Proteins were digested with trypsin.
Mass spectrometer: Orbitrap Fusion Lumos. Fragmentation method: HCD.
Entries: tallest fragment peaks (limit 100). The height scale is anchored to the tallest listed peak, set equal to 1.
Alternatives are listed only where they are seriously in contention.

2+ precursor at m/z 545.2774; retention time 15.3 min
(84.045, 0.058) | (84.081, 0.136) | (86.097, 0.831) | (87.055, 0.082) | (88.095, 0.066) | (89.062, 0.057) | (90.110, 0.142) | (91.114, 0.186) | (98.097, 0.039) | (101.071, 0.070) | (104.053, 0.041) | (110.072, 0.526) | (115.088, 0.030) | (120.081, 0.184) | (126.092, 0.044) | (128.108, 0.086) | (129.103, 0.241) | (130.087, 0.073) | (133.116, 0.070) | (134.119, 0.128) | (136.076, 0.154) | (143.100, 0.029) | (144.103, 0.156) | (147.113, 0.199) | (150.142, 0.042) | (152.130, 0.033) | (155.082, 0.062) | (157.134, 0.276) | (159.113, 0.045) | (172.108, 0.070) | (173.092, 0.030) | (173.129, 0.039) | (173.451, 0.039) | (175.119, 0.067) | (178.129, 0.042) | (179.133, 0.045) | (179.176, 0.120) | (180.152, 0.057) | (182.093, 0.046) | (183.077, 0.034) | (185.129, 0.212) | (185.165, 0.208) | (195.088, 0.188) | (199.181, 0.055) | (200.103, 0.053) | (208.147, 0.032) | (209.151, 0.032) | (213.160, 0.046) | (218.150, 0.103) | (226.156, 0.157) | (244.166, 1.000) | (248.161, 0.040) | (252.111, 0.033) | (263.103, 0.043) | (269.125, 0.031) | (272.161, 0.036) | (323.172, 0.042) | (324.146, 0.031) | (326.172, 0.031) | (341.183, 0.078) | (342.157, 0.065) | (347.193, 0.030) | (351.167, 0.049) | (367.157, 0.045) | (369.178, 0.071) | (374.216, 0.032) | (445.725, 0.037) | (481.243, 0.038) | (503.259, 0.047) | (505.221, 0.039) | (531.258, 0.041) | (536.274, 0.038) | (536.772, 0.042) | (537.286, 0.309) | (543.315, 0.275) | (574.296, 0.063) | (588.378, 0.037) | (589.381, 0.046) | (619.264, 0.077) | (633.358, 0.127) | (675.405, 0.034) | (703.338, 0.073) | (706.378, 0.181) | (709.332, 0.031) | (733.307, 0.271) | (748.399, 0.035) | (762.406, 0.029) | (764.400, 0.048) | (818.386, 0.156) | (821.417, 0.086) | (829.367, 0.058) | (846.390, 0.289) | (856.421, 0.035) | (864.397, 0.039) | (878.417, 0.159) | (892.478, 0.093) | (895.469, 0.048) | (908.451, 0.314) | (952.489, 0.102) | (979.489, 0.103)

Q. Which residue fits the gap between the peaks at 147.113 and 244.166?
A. Measured gap 97.053 versus residue mass 97.053: a match to proline (P).

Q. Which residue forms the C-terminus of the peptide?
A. K (lysine).

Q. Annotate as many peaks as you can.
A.
imm K-NH3: 84.081
imm L/I: 86.097
imm N: 87.055
imm H: 110.072
imm F: 120.081
y1-H2O: 129.103
y1-NH3: 130.087
imm Y: 136.076
y1: 147.113
b2: 195.088
y2-H2O: 226.156
y2: 244.166
b3-H2O: 324.146
b3: 342.157
b6^2+: 367.157
b4: 505.221
precursor-H2O^2+: 536.274
precursor-H2O^2+ isotope: 536.772
b5: 619.264
b6: 733.307
y6: 748.399
b7-NH3: 829.367
b7: 846.390
y7: 895.469
y8: 952.489

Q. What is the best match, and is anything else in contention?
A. HGFYNNIPK
Conf.: near certain

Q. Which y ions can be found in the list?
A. y1, y2, y6, y7 and y8.

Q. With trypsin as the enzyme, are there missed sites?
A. Missed cleavages: none.

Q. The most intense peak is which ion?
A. Ion y2 is the peak at m/z 244.166: the last 2 residues (PK), charge 1+.